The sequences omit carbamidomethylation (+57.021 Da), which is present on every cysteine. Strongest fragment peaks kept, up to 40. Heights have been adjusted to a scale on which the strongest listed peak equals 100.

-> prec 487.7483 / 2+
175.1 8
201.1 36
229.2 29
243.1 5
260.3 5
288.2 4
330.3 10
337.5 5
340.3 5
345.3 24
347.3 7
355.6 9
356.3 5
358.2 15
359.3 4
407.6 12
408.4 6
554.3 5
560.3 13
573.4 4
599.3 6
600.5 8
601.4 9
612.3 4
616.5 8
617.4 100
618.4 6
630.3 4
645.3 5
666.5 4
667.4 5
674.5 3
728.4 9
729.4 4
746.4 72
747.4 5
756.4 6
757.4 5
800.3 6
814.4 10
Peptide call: DLEGSQGLR [very high, 99%]
Formula: C39H67N13O16
Calculated monoisotopic mass: 973.4829 Da
Mass error: -0.8 ppm
Matched intensity: 73%
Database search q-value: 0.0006
Source protein: PilZ domain-containing protein (B9G79_08845, A0A1Z3N878)
Residues: 179-187
Stretches of unproven order: D1-L2, S5-Q6
Marked peaks: y1 175.1, a2 201.1, b2 229.2, y2 288.2, a3 330.3, b3-H2O 340.3, y3 345.3, b3 358.2, b3 isotope 359.3, y5 560.3, y6-H2O 599.3, b6-H2O 612.3, y6 617.4, y6 isotope 618.4, b6 630.3, y7-H2O 728.4, y7 746.4, y7 isotope 747.4, b8 800.3

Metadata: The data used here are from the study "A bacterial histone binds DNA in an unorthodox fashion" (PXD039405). Experimental condition: organism: Bdellovibrio bacteriovorus; material: cells; extract: sucrose gradient top fraction (soluble cytosolic proteins); method: LTQ Orbitrap Velos, CID, 120 min stepped gradient. The peptides result from digestion with trypsin. How were the ions fragmented? By CID. MS2 resolution: low (0.5 m/z tolerance).